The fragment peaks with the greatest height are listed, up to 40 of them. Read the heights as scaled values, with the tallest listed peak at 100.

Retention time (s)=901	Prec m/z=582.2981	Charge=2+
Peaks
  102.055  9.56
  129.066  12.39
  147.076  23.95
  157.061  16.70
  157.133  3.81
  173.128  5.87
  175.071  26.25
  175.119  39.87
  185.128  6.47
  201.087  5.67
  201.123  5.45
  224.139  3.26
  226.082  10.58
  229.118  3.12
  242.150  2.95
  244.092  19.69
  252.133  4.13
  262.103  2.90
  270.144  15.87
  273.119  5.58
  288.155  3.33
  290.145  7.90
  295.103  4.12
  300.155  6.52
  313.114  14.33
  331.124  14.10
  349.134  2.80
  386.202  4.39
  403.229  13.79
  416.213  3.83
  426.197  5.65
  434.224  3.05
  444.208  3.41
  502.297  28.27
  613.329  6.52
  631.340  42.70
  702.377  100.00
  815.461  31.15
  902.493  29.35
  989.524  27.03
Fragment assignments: 175.119 [y1+], 290.145 [y2+], 403.229 [y3+], 502.297 [y4+], 631.340 [y5+], 702.377 [y6+], 815.461 [y7+], 902.493 [y8+], 989.524 [y9+], 175.071 [b2+], 262.103 [b3+], 349.134 [b4+], 273.119 [y2-NH3+], 386.202 [y3-NH3+], 613.329 [y5-H2O+], 157.061 [b2-H2O+], 244.092 [b3-H2O+], 331.124 [b4-H2O+], 444.208 [b5-H2O+], 147.076 [a2+], 157.133 [internal LA-CO], 173.128 [internal SL-CO], 185.128 [internal LA], 201.087 [internal AE], 201.123 [internal SL], 229.118 [internal EV], 270.144 [internal SSL-H2O], 288.155 [internal SSL], 300.155 [internal AEV], 102.055 [E immonium]
Putative peptide: SSSSLAEVIDR
Chance of being right: 0.99
PTMs: none | Theoretical neutral mass: 1162.5830 Da | Precursor error: -1.1 ppm | Share of listed intensity explained: 89% | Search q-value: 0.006 | Protein match: Gas vesicle structural protein GvpA (gvpA, A0ACC7S0I8) | Location: 8-18 | Stretches of unproven order: none

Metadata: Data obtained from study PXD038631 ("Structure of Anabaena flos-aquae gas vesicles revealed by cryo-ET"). The sample was taken from Dolichospermum flos-aquae 04-10. The sample: material: purified gas vesicles; treatment: cross-linker BS3. The peptides result from digestion with trypsin. MS2 spectra: HCD, acquired on Q Exactive HF.